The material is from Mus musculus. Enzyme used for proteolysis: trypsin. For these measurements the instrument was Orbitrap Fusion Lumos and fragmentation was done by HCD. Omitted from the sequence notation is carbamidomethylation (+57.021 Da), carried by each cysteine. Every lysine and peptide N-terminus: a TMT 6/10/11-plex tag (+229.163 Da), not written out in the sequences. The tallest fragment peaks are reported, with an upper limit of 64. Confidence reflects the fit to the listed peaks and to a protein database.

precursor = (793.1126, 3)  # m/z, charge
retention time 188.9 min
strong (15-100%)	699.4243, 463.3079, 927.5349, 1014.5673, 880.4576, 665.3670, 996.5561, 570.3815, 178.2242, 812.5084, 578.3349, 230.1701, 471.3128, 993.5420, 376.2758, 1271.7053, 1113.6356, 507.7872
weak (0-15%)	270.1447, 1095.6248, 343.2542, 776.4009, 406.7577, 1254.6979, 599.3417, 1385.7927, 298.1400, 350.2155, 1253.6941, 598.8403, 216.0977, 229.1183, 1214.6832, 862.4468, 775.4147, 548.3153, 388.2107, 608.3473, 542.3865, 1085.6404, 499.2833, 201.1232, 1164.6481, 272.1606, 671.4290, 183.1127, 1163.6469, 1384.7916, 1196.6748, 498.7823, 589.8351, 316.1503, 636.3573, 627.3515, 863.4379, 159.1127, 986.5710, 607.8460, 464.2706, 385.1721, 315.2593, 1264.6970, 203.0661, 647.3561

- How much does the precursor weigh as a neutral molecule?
  Evaluating 3 × (m/z − 1.00728) gives 2376.316 Da.

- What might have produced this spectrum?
  LQVELDSVTGLLSQSDSK (99%)

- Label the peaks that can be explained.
  699.4243 is b4, 463.3079 is y2, 927.5349 is b6, 1014.5673 is b7, 880.4576 is y6, 665.3670 is y4, 996.5561 is b7-H2O, 570.3815 is b3, 812.5084 is b5, 578.3349 is y3, 230.1701 is cleaved tag, 471.3128 is b2, 993.5420 is y7, 376.2758 is y1, 1271.7053 is b10, 1113.6356 is b8, 1095.6248 is b8-H2O, 343.2542 is b1, 776.4009 is y5-NH3, 1254.6979 is b10-H2O isotope, 298.1400 is int(LDS-H2O), 1253.6941 is b10-H2O, 216.0977 is int(SQ), 229.1183 is int(VE), 1214.6832 is b9, 862.4468 is y6-H2O, 775.4147 is y5-H2O, 388.2107 is y5-H2O++, 542.3865 is a3, 1085.6404 is a8, 201.1232 is int(VT), 1164.6481 is y9 isotope, 272.1606 is int(TGL), 671.4290 is a4, 183.1127 is int(VT-H2O), 1163.6469 is y9, 1384.7916 is b11, 1196.6748 is b9-H2O, 316.1503 is int(LDS), 863.4379 is y6-NH3, 986.5710 is a7, 315.2593 is a1, 1264.6970 is y10, 203.0661 is int(DS), 647.3561 is y4-H2O

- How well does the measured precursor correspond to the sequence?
  Taking 793.1124 as the calculated m/z, the error equals +0.3 ppm.

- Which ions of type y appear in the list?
  y1, y2, y3, y4, y6, y7, y9 and y10.